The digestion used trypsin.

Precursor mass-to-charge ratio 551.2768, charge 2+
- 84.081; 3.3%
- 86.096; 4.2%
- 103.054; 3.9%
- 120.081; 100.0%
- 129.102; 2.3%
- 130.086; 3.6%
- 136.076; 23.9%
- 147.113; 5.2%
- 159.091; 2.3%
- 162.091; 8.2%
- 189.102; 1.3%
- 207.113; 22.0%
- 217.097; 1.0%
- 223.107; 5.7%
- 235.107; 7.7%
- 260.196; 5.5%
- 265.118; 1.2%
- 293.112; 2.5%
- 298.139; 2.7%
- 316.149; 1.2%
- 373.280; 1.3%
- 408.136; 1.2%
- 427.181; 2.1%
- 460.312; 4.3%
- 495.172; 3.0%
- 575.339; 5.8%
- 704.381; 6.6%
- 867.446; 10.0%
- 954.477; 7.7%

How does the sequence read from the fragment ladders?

The precursor is at m/z 551.2768, its charge is 2+, and its neutral mass is 1100.539 Da.

y ions, from the C-terminus, starting at water plus a proton (19.018):
y1 147.113: +128.095 = K
y2 260.196: +113.083 = L/I
y3 373.280: +113.084 = L/I
y4 460.312: +87.032 = S
y5 575.339: +115.027 = D
y6 704.381: +129.042 = E
y7 867.446: +163.065 = Y
y8 954.477: +87.031 = S
Step from the final y ion to the whole peptide (MH+): 147.07 = F

For the matched peptide, FSYEDSLLK, the calculated mass is 1100.539 Da. Note that the steps do not separate L from I.

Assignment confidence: firm, 99%
Fragment assignments:
- y1, 147.113
- y2, 260.196
- y3, 373.280
- y4, 460.312
- y5, 575.339
- y6, 704.381
- y7, 867.446
- y8, 954.477
- b2, 235.107
- y1-H2O, 129.102
- y1-NH3, 130.086
- b2-H2O, 217.097
- a2, 207.113
- int(YE-CO), 265.118
- int(YE), 293.112
- int(DSL-H2O), 298.139
- int(DSL), 316.149
- int(SYED), 495.172
- imm K-NH3, 84.081
- imm L/I, 86.096
- imm F, 120.081
- imm Y, 136.076